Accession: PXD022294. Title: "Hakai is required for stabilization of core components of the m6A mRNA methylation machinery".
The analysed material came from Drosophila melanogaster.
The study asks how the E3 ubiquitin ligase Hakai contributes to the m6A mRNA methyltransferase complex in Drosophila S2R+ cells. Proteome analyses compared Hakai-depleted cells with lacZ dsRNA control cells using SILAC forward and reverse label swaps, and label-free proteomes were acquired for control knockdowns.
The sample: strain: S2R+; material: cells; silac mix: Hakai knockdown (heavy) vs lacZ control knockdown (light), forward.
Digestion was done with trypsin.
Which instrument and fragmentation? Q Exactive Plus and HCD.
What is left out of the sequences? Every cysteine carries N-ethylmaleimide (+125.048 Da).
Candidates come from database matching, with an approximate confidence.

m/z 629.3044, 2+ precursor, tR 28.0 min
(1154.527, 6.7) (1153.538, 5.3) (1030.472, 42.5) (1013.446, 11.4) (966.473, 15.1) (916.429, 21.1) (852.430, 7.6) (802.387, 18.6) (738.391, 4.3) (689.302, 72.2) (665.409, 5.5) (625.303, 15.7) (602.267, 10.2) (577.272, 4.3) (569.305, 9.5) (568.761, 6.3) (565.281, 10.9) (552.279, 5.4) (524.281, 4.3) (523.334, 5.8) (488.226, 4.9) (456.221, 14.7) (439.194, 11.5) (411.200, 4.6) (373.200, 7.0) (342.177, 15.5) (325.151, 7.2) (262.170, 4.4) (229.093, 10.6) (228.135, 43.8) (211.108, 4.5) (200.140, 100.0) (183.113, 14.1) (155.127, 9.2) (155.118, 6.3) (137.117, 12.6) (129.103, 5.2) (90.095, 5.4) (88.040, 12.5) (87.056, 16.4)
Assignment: NLNNISNDM[+15.9949]AK[+8.0142] (prob. 0.99)
PTMs: oxidation on M9 and a heavy SILAC label on K11
Error: +2.5 ppm
Share of listed intensity explained: 85%
Bond coverage: 8 of 10
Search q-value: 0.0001
Species: Drosophila melanogaster
Precursor neutral mass: 1256.594 Da
Peak annotations:
y1 155.127
y3 373.200
y4 488.226
y5 602.267
y6 689.302
y7 802.387
y8 916.429
y9 1030.472
b2 228.135
b3 342.177
b4 456.221
b5 569.305
y1-H2O 137.117
y6-CH4SO 625.303
y7-CH4SO 738.391
y8-CH4SO 852.430
y9-CH4SO 966.473
y9-NH3 1013.446
b2-NH3 211.108
b3-NH3 325.151
b4-NH3 439.194
b5-NH3 552.279
a1 87.056
a2 200.140
internal-NN 229.093
Imm-D 88.040